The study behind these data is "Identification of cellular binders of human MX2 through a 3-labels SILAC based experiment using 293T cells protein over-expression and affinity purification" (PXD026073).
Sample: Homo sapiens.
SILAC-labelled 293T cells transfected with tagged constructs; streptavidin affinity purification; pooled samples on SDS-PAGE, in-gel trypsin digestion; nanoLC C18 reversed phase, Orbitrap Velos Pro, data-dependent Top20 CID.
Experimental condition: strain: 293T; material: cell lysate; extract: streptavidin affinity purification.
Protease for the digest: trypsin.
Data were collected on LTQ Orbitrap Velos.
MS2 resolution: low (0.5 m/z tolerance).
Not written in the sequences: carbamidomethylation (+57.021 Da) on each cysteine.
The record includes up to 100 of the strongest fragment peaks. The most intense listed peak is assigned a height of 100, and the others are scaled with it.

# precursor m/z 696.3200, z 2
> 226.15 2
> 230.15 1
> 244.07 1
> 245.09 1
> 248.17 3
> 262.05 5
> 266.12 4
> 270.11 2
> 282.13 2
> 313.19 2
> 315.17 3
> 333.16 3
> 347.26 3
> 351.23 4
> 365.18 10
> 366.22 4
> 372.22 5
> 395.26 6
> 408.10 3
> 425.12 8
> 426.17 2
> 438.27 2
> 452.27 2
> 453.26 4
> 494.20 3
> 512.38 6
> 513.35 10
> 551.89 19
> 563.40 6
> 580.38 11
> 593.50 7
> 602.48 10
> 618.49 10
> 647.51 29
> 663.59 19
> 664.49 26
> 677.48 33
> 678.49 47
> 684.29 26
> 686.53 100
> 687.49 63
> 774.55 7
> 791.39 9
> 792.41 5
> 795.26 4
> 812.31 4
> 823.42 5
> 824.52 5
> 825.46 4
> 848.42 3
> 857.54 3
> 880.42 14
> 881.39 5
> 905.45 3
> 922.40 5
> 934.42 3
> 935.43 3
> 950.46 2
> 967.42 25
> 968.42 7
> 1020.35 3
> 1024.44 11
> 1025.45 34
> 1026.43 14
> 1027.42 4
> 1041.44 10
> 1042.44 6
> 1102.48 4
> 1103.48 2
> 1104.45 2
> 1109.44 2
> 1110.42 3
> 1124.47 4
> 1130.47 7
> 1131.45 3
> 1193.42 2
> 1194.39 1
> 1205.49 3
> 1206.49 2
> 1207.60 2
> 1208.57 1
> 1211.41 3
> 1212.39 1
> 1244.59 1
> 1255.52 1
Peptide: M(ox)NYSGDQGQTIR(+6) (prob. 0.98)
Mods: oxidation on M1 and a heavy SILAC label on R12 | Elemental formula: C49[13C]6H88N18O22S | Monoisotopic mass: 1390.6243 Da | Mass error: +0.9 ppm | Share of listed intensity explained: 20% | Cleavages seen: 8 of 11 | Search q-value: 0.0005 | Measured neutral mass: 1390.625 Da | Order not fixed by the main ion series: M1-N2, G8-Q9, T10-I11
Annotated peaks: b2-H2O (244.07), b2 (262.05), y3 (395.26), b3-NH3 (408.10), b3 (425.12), b3 M+1 (426.17), b4-H2O (494.20), y5 (580.38), b6 (684.29), b7-NH3 (795.26), b7 (812.31), y7 (823.42), y8 (880.42), y8 M+1 (881.39), y9-NH3 (950.46), y9 (967.42), y9 M+1 (968.42), y10 (1130.47), y10 M+1 (1131.45), b11-H2O (1193.42), b11 (1211.41), b11 M+1 (1212.39)